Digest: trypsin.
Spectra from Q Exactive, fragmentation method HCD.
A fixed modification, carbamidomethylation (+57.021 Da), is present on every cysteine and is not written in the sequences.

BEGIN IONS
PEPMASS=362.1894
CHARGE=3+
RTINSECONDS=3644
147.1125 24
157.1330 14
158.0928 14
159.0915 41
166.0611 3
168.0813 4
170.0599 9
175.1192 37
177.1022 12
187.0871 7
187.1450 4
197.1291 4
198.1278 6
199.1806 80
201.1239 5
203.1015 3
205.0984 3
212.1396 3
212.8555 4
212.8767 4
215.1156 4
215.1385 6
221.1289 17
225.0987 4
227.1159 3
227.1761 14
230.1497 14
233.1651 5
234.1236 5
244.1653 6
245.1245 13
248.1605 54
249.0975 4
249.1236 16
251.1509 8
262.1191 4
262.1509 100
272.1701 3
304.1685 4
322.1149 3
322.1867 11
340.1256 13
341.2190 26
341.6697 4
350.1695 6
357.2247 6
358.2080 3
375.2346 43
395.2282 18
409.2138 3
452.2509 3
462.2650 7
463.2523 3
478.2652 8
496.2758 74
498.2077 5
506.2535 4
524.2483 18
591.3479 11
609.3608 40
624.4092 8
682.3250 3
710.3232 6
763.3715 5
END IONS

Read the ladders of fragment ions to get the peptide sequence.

From precursor m/z 362.1894 and charge 3+, the neutral mass comes to 1083.546 Da.

The y series goes from the C-terminus, and its starting value is water plus a proton (19.018):
y1 175.1192: +156.1014 = R
y2 262.1509: +87.0317 = S
y3 375.2346: +113.0837 = L/I
y 763.3715: +388.1369 = an unassigned stretch
Delta (MH+ - last y): 321.18 = an unassigned stretch

b-ion ladder, read starting at the N-terminus, from a single proton (1.007):
b 322.1867: +321.1794 = an unassigned stretch
b 409.2138: +87.0271 = S
b 524.2483: +115.0345 = D
b 710.3232: +186.0749 = W
Step from the final b ion to the whole peptide (MH+ - H2O): 356.22 = an unassigned stretch

Sequence with mass gaps: [321.1794]SDWLSR. Read L as L or I.

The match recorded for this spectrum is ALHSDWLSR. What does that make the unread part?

321.1794 Da is ALH, whose residues add up to 321.180.
The whole peptide comes to 1083.546 Da, against 1083.546 measured.

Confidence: 0.99
Labelled peaks: 157.13 = a2, 158.09 = y1-NH3, 159.09 = immonium W, 175.12 = y1, 245.12 = y2-NH3, 262.15 = y2, 322.11 = internal HSD-H2O, 322.19 = b3, 340.13 = internal HSD, 357.22 = y3-H2O, 358.21 = y3-NH3, 375.23 = y3, 409.21 = b4, 524.25 = b5, 682.33 = a6, 710.32 = b6, 763.37 = y6